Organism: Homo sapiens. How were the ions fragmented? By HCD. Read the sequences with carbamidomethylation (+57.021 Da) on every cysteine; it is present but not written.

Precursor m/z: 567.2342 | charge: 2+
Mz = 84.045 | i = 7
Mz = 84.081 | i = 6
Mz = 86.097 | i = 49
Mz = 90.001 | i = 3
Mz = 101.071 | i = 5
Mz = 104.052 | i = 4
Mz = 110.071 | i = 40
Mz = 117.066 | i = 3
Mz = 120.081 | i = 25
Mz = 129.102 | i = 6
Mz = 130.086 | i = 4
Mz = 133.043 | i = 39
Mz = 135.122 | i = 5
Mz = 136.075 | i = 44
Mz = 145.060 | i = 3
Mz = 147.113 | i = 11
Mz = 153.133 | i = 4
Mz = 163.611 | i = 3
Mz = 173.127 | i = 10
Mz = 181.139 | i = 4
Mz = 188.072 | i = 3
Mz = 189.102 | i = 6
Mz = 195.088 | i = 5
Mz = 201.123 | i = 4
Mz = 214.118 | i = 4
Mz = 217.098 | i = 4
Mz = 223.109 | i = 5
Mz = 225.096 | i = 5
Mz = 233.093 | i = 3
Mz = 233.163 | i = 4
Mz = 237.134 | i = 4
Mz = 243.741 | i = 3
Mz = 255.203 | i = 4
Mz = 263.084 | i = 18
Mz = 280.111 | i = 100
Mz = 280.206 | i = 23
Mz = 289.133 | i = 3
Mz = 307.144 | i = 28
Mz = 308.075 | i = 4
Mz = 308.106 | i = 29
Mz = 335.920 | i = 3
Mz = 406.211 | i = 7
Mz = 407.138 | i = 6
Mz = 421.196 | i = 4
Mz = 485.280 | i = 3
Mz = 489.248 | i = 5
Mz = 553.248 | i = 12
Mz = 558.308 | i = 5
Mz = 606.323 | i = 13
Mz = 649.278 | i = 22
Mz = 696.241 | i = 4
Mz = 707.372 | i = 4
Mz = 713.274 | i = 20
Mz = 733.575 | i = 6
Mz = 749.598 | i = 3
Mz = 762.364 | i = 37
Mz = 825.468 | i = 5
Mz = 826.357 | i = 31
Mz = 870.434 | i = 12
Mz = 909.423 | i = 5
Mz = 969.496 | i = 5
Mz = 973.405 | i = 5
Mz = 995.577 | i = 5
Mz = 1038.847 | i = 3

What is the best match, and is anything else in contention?
CFLCM[Oxidation]VCK
Confidence: 99%

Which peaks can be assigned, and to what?
280.111  a2
86.097  immonium L/I
133.043  a1
762.364  y6-CH4SO
826.357  y6
308.106  b2
307.144  y2
120.081  immonium F
649.278  y5-CH4SO
713.274  y5
553.248  y4
147.113  y1
406.211  y3
84.081  immonium K-NH3
407.138  int CM[Oxidation]V
129.102  y1-H2O
489.248  y4-CH4SO
308.075  int CM[Oxidation]
130.086  y1-NH3
104.052  immonium M
289.133  y2-H2O

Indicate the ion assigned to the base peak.
The peak at m/z 280.111 is assigned to a2, which represents the first 2 residues (CF), charge 1+, minus CO.

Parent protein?
Cysteine and glycine-rich protein 1 (CSRP1, P21291), residues 34 to 41.

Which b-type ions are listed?
b2.

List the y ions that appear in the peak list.
y1, y2, y3, y4, y5 and y6.